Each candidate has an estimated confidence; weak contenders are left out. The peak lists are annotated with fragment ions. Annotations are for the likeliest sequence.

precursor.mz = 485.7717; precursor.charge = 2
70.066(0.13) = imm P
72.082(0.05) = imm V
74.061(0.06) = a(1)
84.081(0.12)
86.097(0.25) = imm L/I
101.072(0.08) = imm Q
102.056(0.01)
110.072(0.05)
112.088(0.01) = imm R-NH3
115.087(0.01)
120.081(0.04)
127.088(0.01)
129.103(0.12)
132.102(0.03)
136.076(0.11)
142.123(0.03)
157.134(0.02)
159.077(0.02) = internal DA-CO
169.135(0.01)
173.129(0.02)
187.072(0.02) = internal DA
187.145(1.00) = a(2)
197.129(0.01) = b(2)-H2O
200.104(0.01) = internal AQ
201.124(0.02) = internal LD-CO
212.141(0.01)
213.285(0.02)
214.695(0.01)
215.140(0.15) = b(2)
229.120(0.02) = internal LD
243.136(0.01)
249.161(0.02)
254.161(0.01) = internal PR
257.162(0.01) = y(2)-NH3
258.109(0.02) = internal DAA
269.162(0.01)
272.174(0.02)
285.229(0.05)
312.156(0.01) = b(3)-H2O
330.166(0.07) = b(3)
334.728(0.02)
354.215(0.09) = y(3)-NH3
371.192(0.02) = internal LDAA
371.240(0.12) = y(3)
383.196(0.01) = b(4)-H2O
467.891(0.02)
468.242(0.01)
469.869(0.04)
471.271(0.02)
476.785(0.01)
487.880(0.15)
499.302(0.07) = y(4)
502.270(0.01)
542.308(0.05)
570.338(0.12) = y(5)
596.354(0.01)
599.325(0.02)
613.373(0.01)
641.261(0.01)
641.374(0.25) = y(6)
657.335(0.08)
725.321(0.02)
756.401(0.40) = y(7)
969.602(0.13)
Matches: {"TLDAAQPRV": "very high"}
Modified residues: none
Elemental formula: C41H71N13O14
Intensity explained: 69%
Cleavages seen: 5 of 8
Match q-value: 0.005
Source protein: Extracellular superoxide dismutase [Cu-Zn] (SOD3, P08294)
Observed mass: 969.529 Da
Order not shown by the fragments: T1-L2, P7-V9

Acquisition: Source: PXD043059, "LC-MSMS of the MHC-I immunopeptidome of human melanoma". The sample derives from Homo sapiens. Conditions of this sample: extract: MHC class I immunoprecipitated peptides. Undigested sample; no protease applied. Instrument = orbitrap.